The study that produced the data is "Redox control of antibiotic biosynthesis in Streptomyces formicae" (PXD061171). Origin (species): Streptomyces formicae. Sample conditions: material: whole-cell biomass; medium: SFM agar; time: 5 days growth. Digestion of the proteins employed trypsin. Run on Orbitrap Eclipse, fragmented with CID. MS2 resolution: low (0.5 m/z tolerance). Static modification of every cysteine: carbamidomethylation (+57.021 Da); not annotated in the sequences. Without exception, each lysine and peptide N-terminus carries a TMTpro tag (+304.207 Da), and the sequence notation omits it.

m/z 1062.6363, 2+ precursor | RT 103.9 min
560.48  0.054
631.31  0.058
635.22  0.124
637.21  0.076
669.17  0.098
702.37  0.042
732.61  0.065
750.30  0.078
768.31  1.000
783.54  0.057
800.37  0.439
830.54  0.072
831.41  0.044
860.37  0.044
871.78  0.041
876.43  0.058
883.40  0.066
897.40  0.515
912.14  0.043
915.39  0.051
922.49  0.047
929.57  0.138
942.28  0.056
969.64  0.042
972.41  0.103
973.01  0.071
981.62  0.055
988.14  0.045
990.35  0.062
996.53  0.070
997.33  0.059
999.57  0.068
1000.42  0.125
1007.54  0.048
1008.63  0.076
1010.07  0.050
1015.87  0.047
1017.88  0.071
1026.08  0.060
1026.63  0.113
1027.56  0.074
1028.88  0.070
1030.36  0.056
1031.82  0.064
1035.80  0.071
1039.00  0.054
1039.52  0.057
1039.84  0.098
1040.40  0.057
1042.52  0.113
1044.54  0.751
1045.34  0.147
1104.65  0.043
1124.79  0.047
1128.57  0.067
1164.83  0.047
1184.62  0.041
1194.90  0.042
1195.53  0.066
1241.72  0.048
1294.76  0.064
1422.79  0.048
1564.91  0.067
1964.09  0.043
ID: ALAAAQVAAGLPLAAWAVR - 90%
Chemical formula: C92[13C]7H163N25[15N]2O24 | Intensity explained: 30% | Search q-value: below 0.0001 | Protein match: Membrane protein (KY5_5409, A0A291QFX7) | Protein's organism: Streptomyces formicae | Measured neutral mass: 2123.258 Da
Peak labels:
m/z 560.48: b3
m/z 631.31: b4
m/z 702.37: b5
m/z 768.31: y7-H2O
m/z 830.54: b6
m/z 831.41: b6 isotope
m/z 883.40: y8
m/z 929.57: b7
m/z 996.53: y9
m/z 1000.42: b8
m/z 1124.79: y11
m/z 1128.57: b10
m/z 1241.72: b11
m/z 1294.76: y13
m/z 1422.79: y14
m/z 1564.91: y16